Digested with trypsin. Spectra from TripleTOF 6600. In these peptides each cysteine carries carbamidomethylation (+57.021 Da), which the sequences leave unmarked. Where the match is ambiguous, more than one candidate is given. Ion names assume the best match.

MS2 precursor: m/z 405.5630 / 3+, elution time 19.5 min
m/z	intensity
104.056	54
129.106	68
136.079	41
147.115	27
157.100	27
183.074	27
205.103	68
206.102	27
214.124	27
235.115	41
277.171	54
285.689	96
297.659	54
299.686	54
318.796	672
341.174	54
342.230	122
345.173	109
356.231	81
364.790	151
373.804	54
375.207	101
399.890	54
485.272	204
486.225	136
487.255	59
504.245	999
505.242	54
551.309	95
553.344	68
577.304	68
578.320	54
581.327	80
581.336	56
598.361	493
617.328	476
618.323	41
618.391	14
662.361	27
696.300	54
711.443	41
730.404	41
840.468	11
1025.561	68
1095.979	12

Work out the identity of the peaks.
[(504.245, "y4"), (598.361, "b5"), (617.328, "y5"), (485.272, "b4"), (486.225, "y4-H2O"), (375.207, "y3"), (551.309, "y9 2+"), (356.231, "b6 2+"), (581.327, "b5-NH3"), (487.255, "y8 2+"), (299.686, "b5 2+"), (399.890, "precursor-NH3 3+"), (711.443, "b6"), (730.404, "y6"), (147.115, "y1"), (840.468, "b7")]

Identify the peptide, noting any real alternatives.
LKDQLLENNK - 99%

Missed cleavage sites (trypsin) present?
1 skipped, after K2.

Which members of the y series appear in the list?
y1, y3, y4, y5, y6, y8 and y9.

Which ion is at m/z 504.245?
The peak at m/z 504.245 is the ion y4, which here means the last 4 residues (ENNK), charge 1+.